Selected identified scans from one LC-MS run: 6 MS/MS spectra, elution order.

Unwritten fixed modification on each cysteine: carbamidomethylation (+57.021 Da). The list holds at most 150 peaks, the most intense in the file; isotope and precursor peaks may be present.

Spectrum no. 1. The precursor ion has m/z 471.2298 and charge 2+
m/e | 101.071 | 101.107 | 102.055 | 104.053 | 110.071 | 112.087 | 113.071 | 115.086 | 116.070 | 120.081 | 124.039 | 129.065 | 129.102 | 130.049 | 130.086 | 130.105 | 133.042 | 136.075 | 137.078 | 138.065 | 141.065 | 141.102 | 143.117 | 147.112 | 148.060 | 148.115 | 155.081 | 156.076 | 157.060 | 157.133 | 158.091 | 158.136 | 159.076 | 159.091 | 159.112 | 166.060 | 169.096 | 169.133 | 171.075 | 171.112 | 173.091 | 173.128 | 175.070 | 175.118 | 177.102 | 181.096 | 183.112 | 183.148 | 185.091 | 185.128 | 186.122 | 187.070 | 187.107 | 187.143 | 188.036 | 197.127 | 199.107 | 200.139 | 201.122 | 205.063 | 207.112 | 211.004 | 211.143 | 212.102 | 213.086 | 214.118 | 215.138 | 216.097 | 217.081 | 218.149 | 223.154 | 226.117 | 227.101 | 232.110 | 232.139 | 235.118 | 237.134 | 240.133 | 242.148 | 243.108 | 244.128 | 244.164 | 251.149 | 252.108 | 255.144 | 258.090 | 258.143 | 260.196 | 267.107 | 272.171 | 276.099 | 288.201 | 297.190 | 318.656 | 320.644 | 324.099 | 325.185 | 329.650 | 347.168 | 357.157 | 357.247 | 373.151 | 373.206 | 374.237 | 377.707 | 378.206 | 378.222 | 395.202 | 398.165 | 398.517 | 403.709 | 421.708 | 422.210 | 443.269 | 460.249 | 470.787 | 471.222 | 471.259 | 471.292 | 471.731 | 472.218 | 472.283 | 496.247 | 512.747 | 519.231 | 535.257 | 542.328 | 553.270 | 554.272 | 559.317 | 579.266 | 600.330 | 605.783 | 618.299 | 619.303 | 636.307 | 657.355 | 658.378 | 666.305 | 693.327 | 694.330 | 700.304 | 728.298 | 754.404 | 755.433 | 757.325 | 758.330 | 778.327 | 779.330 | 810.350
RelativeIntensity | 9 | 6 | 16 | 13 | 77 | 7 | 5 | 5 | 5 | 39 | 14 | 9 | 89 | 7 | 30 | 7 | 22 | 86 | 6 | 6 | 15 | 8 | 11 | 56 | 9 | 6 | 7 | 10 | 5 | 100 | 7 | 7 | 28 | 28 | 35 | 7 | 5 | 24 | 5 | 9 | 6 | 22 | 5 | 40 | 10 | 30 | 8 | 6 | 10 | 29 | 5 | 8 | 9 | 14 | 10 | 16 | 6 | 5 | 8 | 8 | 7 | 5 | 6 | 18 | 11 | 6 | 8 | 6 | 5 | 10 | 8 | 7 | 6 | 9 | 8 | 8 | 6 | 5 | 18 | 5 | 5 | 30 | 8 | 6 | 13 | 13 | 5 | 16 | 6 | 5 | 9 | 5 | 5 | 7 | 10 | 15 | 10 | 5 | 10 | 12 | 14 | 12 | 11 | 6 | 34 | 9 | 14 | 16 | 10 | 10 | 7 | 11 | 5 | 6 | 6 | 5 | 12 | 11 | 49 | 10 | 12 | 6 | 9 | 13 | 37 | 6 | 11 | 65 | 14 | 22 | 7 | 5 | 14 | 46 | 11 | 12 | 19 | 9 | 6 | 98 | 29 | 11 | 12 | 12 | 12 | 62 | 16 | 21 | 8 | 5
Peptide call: ALGM[+15.9949]GTYGR
Match confidence: 99%
Chemical formula: C39H64N12O13S | Bonds covered: 7 of 8 | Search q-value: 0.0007 | Observed mass: 940.445 Da | Termini: one end was not made by the enzyme
Interpreted peaks:
y1+	175.118
y2+	232.139
y3+	395.202
y4+	496.247
y5+	553.270
y6+	700.304
y7+	757.325
b2+	185.128
b3+	242.148
y1-NH3+	158.091
y5-H2O+	535.257
y6-CH4SO+	636.307
y7-CH4SO+	693.327
b4-CH4SO+	325.185
a2+	157.133
M immonium	104.053
R-NH3 immonium	112.087
Y immonium	136.075
Y immonium 13C	137.078
a2+ 13C	158.136
y5+ 13C	554.272
y7-CH4SO+ 13C	694.330
y7+ 13C	758.330

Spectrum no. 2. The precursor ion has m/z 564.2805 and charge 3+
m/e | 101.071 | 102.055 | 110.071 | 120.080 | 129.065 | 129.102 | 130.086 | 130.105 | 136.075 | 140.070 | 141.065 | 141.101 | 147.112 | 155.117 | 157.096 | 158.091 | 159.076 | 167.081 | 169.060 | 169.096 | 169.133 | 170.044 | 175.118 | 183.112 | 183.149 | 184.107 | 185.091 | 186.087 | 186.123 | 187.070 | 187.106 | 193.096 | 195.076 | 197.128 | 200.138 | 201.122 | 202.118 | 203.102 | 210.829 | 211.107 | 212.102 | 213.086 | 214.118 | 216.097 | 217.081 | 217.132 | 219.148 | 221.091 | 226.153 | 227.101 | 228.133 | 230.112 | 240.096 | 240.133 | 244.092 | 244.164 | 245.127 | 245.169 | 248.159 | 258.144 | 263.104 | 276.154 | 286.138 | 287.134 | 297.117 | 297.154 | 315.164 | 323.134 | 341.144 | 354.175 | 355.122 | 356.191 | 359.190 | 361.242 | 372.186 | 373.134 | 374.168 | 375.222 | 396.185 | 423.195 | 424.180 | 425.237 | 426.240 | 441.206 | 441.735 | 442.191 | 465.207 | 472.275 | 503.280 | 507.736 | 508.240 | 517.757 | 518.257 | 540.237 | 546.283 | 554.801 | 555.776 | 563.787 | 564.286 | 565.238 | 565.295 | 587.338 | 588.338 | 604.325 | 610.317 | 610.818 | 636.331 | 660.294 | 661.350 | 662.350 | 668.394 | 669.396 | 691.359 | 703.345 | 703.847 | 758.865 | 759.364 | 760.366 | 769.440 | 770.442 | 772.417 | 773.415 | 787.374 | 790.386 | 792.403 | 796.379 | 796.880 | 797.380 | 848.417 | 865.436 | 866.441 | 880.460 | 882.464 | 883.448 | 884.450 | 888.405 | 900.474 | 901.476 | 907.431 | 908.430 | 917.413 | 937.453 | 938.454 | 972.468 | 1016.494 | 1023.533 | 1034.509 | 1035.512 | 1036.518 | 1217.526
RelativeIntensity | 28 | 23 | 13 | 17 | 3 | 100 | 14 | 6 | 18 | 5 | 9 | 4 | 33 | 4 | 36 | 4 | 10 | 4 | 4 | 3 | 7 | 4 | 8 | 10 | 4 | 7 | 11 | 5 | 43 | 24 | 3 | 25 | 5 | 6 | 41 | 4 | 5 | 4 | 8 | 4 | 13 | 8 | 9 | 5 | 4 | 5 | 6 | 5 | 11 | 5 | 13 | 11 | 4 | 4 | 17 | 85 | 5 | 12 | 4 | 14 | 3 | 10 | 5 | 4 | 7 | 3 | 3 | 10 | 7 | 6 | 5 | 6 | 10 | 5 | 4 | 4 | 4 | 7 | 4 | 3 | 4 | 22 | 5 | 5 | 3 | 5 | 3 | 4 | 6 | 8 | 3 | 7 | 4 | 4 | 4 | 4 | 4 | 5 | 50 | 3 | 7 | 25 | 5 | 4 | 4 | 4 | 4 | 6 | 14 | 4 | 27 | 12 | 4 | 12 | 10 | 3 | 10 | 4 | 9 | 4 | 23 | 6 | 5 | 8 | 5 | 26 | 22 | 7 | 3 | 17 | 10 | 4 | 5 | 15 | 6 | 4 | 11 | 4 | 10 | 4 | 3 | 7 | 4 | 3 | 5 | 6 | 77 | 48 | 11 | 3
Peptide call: VGEGEGKPFEGTQVEK
Match confidence: 99%
Chemical formula: C73H115N19O27 | Bonds covered: 13 of 15 | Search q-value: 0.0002 | Observed mass: 1689.820 Da | Termini: one end was not made by the enzyme
Interpreted peaks:
y1+	147.112
y2+	276.154
y3+	375.222
y4+	503.280
y5+	604.325
y6+	661.350
y7+	790.386
y8+	937.453
y9+	1034.509
y9++	517.757
y11++	610.317
y13++	703.345
y15++	796.379
b2+	157.096
b3+	286.138
y1-NH3+	130.086
y9-H2O+	1016.494
y14-H2O++	758.865
y15-H2O++	787.374
a2+	129.102
a3+	258.144
internal GEG	244.092
internal GTQ	287.134
internal EGK-H2O	297.154
internal EGK	315.164
internal GEGK	372.186
internal GEGE	373.134
internal PFE	374.168
internal PFEGTQ	660.294
Q immonium	101.071
E immonium	102.055
F immonium	120.080
a2+ 13C	130.105
y9++ 13C	518.257
y11++ 13C	610.818
y6+ 13C	662.350
y13++ 13C	703.847
y15++ 13C	796.880
y15++ 13C2	797.380
y8+ 13C	938.454
y9+ 13C	1035.512
y9+ 13C2	1036.518

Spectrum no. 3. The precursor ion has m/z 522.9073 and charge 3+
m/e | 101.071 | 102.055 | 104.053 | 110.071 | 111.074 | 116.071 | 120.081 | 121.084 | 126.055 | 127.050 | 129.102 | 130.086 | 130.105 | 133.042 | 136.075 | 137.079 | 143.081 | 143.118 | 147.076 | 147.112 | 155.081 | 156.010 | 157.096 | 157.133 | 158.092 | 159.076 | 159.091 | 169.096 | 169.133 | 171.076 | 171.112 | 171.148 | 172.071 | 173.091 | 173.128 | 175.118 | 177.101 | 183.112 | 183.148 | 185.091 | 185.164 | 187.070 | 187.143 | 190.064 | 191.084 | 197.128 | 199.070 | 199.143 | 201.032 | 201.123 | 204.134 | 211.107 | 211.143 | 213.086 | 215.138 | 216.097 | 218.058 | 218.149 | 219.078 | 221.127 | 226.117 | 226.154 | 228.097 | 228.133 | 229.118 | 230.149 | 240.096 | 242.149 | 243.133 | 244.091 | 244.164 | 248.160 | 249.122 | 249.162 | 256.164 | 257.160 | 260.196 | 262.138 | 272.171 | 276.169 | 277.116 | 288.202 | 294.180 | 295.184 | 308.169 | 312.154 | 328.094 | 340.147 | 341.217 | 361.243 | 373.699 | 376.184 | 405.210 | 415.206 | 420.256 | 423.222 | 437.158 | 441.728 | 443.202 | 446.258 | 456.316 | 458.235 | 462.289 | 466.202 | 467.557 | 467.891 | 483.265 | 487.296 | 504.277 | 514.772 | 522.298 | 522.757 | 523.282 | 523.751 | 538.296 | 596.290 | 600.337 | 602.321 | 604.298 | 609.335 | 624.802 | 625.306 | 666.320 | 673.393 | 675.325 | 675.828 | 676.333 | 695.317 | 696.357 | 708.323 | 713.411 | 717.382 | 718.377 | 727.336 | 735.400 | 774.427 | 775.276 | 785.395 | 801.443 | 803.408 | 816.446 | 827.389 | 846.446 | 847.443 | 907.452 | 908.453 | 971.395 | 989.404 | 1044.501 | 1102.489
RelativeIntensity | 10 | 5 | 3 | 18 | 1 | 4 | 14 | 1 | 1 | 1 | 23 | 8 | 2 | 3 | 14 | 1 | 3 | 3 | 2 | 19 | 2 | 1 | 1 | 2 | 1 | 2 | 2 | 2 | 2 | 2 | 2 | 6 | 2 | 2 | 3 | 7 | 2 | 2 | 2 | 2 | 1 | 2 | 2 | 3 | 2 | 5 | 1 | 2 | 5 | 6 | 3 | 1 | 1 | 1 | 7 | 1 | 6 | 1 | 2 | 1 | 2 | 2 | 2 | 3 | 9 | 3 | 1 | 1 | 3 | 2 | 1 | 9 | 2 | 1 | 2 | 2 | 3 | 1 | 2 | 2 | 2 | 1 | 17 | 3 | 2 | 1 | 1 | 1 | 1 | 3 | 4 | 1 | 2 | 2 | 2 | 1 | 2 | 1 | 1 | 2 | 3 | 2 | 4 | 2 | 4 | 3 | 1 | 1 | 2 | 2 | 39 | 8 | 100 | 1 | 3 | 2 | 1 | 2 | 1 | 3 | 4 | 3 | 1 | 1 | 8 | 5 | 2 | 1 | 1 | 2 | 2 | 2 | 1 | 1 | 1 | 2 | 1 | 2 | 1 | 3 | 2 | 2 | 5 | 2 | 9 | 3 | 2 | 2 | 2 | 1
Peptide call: GCTGFHGDCLTLTK
Match confidence: 99%
Chemical formula: C65H103N19O22S2 | Bonds covered: 10 of 13 | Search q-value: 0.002 | Observed mass: 1565.700 Da | Termini: one end was not made by the enzyme
Interpreted peaks:
y1+	147.112
y2+	248.160
y3+	361.243
y4+	462.289
y6+	735.400
y8+	907.452
y9+	1044.501
y10++	596.290
y11++	624.802
y12++	675.325
b2+	218.058
y1-H2O+	129.102
y1-NH3+	130.086
y2-H2O+	230.149
y2-NH3++	116.071
y6-NH3+	718.377
y12-H2O++	666.320
a2+	190.064
internal TGFH	443.202
H immonium	110.071
F immonium	120.081
C(cam) immonium	133.042
H immonium 13C	111.074
F immonium 13C	121.084
y1-H2O+ 13C	130.105
y2+ 13C	249.162
y11++ 13C	625.306
y12++ 13C	675.828
y12++ 13C2	676.333
y8+ 13C	908.453

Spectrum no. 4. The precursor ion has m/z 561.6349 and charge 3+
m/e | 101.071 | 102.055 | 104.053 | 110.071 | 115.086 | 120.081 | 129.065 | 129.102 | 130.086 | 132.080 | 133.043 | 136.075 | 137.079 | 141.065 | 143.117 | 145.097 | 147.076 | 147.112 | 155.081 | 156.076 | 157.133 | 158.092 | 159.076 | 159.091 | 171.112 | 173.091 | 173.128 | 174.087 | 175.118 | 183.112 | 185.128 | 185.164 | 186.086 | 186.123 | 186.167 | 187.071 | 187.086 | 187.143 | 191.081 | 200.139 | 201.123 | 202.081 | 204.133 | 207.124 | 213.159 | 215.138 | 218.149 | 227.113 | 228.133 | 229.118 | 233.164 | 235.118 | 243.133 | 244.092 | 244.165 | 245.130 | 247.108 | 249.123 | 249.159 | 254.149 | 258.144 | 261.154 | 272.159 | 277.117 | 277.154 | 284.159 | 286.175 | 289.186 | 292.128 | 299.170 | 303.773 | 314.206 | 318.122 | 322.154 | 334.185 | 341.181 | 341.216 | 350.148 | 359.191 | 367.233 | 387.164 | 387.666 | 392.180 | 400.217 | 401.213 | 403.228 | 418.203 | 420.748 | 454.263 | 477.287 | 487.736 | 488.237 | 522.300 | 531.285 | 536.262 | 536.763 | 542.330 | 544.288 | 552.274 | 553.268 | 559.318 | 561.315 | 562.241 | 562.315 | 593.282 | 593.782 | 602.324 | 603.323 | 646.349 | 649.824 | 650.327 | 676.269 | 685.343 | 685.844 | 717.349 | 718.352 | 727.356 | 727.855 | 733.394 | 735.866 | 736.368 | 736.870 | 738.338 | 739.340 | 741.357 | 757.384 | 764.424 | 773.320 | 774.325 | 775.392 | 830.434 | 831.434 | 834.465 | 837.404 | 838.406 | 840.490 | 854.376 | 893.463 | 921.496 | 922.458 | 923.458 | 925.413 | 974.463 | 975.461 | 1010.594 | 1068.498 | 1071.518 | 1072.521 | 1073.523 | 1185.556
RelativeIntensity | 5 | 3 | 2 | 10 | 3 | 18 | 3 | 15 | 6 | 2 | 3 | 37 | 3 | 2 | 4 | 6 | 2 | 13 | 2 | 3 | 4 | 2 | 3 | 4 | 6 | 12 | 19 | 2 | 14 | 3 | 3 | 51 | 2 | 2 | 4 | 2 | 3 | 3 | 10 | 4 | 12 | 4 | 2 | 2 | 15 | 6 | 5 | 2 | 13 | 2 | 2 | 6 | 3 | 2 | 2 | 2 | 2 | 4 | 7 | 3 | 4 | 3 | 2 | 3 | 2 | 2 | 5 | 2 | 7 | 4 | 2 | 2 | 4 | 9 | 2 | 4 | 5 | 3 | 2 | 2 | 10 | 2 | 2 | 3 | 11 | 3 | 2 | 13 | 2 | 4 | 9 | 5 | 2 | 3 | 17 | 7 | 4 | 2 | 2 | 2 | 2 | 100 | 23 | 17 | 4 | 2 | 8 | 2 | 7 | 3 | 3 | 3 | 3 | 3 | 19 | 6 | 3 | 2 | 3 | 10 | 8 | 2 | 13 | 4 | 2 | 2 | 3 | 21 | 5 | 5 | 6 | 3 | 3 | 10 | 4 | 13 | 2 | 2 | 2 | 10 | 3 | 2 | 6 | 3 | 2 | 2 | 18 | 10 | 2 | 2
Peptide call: LVTALNPHVGYDNAAK
Match confidence: 99%
Chemical formula: C75H119N21O23 | Bonds covered: 12 of 15 | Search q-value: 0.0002 | Observed mass: 1681.883 Da | Termini: one end was not made by the enzyme
Interpreted peaks:
y1+	147.112
y2+	218.149
y3+	289.186
y3++	145.097
y4+	403.228
y7+	738.338
y8+	837.404
y9+	974.463
y9++	487.736
y10+	1071.518
y10++	536.262
y11+	1185.556
y11++	593.282
y12++	649.824
y13++	685.343
y14++	735.866
b2+	213.159
b3+	314.206
y1-H2O+	129.102
y1-NH3+	130.086
y2-H2O+	200.139
y2-NH3+	201.123
y3-NH3+	272.159
y14-NH3++	727.356
b4-H2O+	367.233
a2+	185.164
internal TAL	286.175
internal ALN	299.170
internal PHV	334.185
internal TALN	400.217
H immonium	110.071
Y immonium	136.075
Y immonium 13C	137.079
a2+ 13C	186.167
y9++ 13C	488.237
y10++ 13C	536.763
y11++ 13C	593.782
y12++ 13C	650.327
y13++ 13C	685.844
y14-NH3++ 13C	727.855
y14++ 13C	736.368
y14++ 13C2	736.870
y7+ 13C	739.340
y8+ 13C	838.406
y9+ 13C	975.461
y10+ 13C	1072.521
y10+ 13C2	1073.523

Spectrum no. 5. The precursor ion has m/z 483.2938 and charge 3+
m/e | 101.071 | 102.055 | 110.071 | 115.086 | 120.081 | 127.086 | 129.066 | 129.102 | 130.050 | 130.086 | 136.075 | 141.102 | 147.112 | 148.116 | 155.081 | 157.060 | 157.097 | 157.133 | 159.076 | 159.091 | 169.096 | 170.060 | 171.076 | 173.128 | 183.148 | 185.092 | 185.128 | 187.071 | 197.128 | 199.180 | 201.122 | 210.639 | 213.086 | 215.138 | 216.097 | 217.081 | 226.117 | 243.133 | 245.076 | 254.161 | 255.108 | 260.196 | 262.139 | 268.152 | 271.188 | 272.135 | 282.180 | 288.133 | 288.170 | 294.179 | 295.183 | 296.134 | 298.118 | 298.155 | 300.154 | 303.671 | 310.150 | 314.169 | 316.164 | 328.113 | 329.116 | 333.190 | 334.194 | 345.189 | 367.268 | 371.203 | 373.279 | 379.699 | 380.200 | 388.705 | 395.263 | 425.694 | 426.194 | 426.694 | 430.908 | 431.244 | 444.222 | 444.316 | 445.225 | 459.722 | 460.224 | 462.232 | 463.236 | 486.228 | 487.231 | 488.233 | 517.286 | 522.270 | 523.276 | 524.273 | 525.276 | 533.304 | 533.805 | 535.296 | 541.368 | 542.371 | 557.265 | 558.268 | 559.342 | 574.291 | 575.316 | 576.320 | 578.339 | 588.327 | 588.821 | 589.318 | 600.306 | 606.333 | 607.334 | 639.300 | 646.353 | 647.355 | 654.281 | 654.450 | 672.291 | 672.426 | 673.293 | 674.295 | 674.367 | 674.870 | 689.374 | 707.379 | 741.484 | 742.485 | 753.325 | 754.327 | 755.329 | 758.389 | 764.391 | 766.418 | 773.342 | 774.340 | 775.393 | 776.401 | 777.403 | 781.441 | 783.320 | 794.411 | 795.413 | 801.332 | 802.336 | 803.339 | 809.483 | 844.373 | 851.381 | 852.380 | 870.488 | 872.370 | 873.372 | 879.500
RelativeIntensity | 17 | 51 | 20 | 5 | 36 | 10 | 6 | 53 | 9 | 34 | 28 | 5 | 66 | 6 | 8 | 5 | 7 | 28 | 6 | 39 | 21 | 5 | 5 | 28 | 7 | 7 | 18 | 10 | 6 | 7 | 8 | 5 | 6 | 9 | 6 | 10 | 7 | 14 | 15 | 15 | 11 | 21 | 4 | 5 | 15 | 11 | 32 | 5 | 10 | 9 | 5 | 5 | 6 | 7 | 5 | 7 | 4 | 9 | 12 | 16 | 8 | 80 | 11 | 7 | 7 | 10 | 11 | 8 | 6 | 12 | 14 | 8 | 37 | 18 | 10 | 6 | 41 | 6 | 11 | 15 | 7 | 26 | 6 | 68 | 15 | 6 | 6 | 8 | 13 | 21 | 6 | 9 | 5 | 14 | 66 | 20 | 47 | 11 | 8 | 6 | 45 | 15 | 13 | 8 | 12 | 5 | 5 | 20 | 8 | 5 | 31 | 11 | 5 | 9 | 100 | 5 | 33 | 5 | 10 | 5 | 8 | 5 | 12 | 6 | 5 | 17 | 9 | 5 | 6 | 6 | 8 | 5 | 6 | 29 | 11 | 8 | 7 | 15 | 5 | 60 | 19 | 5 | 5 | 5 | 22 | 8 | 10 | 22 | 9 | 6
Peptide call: PRPPSATSIPAILK
Match confidence: 99%
Chemical formula: C66H114N18O18 | Bonds covered: 10 of 13 | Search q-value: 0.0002 | Observed mass: 1446.860 Da
Interpreted peaks:
y1+	147.112
y2+	260.196
y3+	373.279
y4+	444.316
y5+	541.368
y5++	271.188
y6+	654.450
y7+	741.484
b2+	254.161
b5+	535.296
b5++	268.152
b6+	606.333
b6++	303.671
b7+	707.379
b8+	794.411
y1-H2O+	129.102
y1-NH3+	130.086
b5-H2O+	517.286
b6-H2O+	588.327
b7-H2O+	689.374
b7-H2O++	345.189
b8-H2O+	776.401
b8-H2O++	388.705
a6+	578.339
a8+	766.418
internal IPA	282.180
internal IPAI	395.263
y1+ 13C	148.116
y5+ 13C	542.371
b6+ 13C	607.334
y7+ 13C	742.485
b8-H2O+ 13C	777.403
b8+ 13C	795.413

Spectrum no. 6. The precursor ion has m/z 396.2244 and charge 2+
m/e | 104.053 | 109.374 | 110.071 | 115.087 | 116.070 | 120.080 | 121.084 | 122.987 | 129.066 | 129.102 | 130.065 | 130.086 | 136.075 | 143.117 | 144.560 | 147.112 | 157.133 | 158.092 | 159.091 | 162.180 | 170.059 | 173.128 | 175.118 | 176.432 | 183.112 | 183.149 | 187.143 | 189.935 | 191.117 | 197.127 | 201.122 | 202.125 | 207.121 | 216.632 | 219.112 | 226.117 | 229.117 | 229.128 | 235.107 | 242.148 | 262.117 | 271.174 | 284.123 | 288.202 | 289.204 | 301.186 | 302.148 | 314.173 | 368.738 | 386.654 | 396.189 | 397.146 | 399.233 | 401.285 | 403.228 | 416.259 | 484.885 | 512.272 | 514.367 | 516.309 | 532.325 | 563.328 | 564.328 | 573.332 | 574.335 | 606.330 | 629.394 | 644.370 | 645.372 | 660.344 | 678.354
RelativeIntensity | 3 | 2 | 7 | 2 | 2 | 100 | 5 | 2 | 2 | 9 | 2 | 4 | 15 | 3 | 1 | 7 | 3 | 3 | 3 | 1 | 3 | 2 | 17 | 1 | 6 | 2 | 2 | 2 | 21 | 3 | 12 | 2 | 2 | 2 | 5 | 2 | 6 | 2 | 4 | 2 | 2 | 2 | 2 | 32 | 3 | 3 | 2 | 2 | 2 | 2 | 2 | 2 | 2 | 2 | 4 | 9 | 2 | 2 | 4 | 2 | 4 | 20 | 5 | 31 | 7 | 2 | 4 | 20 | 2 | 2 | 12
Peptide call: FAGLDLR
Match confidence: 99%
Chemical formula: C36H58N10O10 | Bonds covered: 6 of 6 | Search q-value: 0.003 | Observed mass: 790.434 Da | Termini: one end was not made by the enzyme
Interpreted peaks:
y1+	175.118
y2+	288.202
y3+	403.228
y4+	516.309
y5+	573.332
y6+	644.370
b2+	219.112
y1-NH3+	158.092
y2-NH3+	271.174
y6-NH3++	314.173
a2+	191.117
internal AG	129.066
internal LD-CO	201.122
internal LD	229.117
internal AGL	242.148
F immonium	120.080
F immonium 13C	121.084
internal LD-CO 13C	202.125
y2+ 13C	289.204
y5+ 13C	574.335
y6+ 13C	645.372

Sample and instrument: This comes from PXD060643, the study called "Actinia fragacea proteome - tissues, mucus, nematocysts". The sample was prepared from Actinia fragacea. Sample details: extract: SDT buffer protein extract, trypsin digest. The digesting enzyme was trypsin. The measurements were made on Q Exactive HF.